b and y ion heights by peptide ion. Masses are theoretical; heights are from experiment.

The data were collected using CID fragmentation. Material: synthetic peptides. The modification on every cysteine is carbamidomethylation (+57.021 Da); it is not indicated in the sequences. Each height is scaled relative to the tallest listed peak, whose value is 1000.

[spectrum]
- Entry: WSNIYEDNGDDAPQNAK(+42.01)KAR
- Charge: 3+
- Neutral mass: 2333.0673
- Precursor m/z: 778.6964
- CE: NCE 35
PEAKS
> 246.156: 20 [y2+]
> 274.119: 30 [b2+]
> 365.222: 30 [y6++]
> 388.162: 90 [b3+]
> 429.251: 30 [y7++]
> 477.778: 70 [y8++]
> 501.246: 150 [b4+]
> 513.296: 190 [y9++]
> 544.357: 40 [y4+]
> 570.810: 110 [y10++]
> 615.394: 20 [y5+]
> 628.323: 100 [y11++]
> 656.834: 90 [y12++]
> 664.309: 180 [b5+]
> 713.855: 360 [y13++]
> 729.437: 10 [y6+]
> 771.369: 280 [y14++]
> 793.352: 20 [b6+]
> 835.890: 420 [y15++]
> 857.495: 50 [y7+]
> 908.378: 100 [b7+]
> 917.422: 1000 [y16++]
> 954.548: 50 [y8+]
> 973.964: 160 [y17++]
> 980.919: 30 [b17++]
> 1022.421: 100 [b8+]
> 1025.585: 80 [y9+]
> 1030.985: 450 [y18++]
> 1044.967: 90 [b18++]
> 1074.501: 130 [y19++]
> 1079.443: 90 [b9+]
> 1080.485: 80 [b19++]
> 1140.612: 80 [y10+]
> 1194.470: 10 [b10+]
> 1255.639: 20 [y11+]
> 1309.497: 20 [b11+]
> 1312.660: 10 [y12+]
> 1380.534: 20 [b12+]
> 1426.703: 20 [y13+]

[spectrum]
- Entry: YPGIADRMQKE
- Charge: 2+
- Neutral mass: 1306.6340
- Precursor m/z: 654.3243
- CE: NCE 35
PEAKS
> 276.155: 260 [y2+]
> 387.201: 20 [b7++]
> 502.266: 120 [b5+]
> 516.750: 220 [b9++]
> 524.266: 20 [y9++]
> 572.793: 190 [y10++]
> 580.798: 700 [b10++]
> 773.394: 10 [b7+]
> 806.383: 160 [y6+]
> 904.435: 100 [b8+]
> 1032.493: 1000 [b9+]
> 1160.588: 190 [b10+]

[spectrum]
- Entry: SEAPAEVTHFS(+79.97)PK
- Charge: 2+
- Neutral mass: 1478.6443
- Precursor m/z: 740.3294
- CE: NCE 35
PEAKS
> 217.082: 50 [b2+]
> 244.166: 50 [y2+]
> 288.119: 30 [b3+]
> 385.172: 30 [b4+]
> 398.673: 20 [y6++]
> 411.164: 60 [y3+]
> 448.207: 30 [y7++]
> 456.209: 20 [b5+]
> 512.729: 20 [y8++]
> 535.251: 10 [b10++]
> 548.247: 170 [y9++]
> 558.232: 20 [y4+]
> 585.251: 70 [b6+]
> 596.774: 1000 [y10++]
> 632.292: 480 [y11++]
> 667.277: 30 [b12++]
> 684.320: 160 [b7+]
> 695.291: 100 [y5+]
> 696.813: 210 [y12++]
> 785.368: 20 [b8+]
> 796.339: 140 [y6+]
> 895.407: 90 [y7+]
> 922.427: 60 [b9+]
> 1024.450: 30 [y8+]
> 1069.495: 40 [b10+]
> 1095.487: 40 [y9+]
> 1192.540: 130 [y10+]
> 1236.493: 10 [b11+]
> 1263.577: 10 [y11+]
> 1333.546: 20 [b12+]